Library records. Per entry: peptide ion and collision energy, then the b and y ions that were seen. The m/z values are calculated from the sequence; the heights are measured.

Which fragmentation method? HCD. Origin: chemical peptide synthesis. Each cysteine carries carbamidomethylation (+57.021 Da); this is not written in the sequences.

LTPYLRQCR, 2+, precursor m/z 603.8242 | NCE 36
175.119	100	y1
215.139	10	b2
335.150	1	y2
448.232	1	y6++
463.208	4	y3
496.758	31	y7++
547.282	6	y8++
732.393	2	y5
992.509	4	y7

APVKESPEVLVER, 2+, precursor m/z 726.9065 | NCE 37
169.097	72	b2
175.119	31	y1
268.166	16	b3
304.162	6	y2
396.261	6	b4
403.230	6	y3
421.243	2	y7++
464.759	1	y8++
516.314	10	y4
525.303	8	b5
593.327	19	y10++
612.335	5	b6
615.382	22	y5
642.862	1	y11++
691.388	7	y12++
744.425	7	y6
838.430	1	b8
841.478	75	y7
928.510	95	y8
937.499	2	b9
1050.583	2	b10
1057.552	100	y9
1185.647	56	y10
1284.716	28	y11
1381.769	2	y12

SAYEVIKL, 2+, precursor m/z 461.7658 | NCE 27
132.102	47	y1
159.076	60	b2
260.197	51	y2
322.140	13	b3
373.281	22	y3
382.731	55	y6++
396.219	36	b7++
451.182	13	b4
472.349	32	y4
550.251	12	b5
601.392	55	y5
764.455	100	y6
791.430	15	b7
835.492	11	y7

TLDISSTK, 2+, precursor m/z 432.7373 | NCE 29
147.113	7	y1
215.139	18	b2
248.160	9	y2
330.166	7	b3
335.193	10	y3
382.213	1	y7++
422.225	21	y4
535.309	17	y5
650.336	100	y6
763.420	11	y7

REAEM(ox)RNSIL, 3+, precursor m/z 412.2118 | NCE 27
132.102	35	y1
243.619	1	b4++
286.151	3	b2
357.188	5	b3
395.187	3	b6++
452.209	19	b7++
486.231	8	b4
495.725	100	b8++
552.267	30	b9++

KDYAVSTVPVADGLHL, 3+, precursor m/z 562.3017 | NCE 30
132.102	10	y1
244.129	3	b2
269.161	19	y2
289.153	3	b5++
382.245	1	y3
383.193	4	b7++
407.193	2	b3
411.229	100	y8++
439.266	11	y4
460.764	2	y9++
478.230	9	b4
554.293	11	y5
577.298	14	b5
625.330	39	y6
664.330	5	b6
724.399	17	y7
765.378	34	b7
821.452	87	y8
864.446	26	b8

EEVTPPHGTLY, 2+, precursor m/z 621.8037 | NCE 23
182.081	15	y1
259.092	22	b2
295.165	3	y2
358.161	9	b3
392.703	12	y7++
443.227	11	y8++
459.209	9	b4
474.725	1	b9++
492.761	3	y9++
531.267	3	b10++
590.293	2	y5
687.346	4	y6
784.399	100	y7
790.373	1	b7
885.446	29	y8
948.442	2	b9
984.515	15	y9
1061.526	4	b10

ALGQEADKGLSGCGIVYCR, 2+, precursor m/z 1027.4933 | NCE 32
175.119	53	y1
185.128	38	b2
242.150	12	b3
335.150	23	y2
370.208	22	b4
498.213	49	y3
570.288	15	b6
597.281	40	y4
685.315	29	b7
767.387	19	y6
813.410	18	b8
870.432	16	b9
927.418	20	y7
984.439	45	y8
1071.471	71	y9
1184.555	14	y10
1241.577	100	y11
1369.672	36	y12
1484.698	12	y13
1556.774	51	b16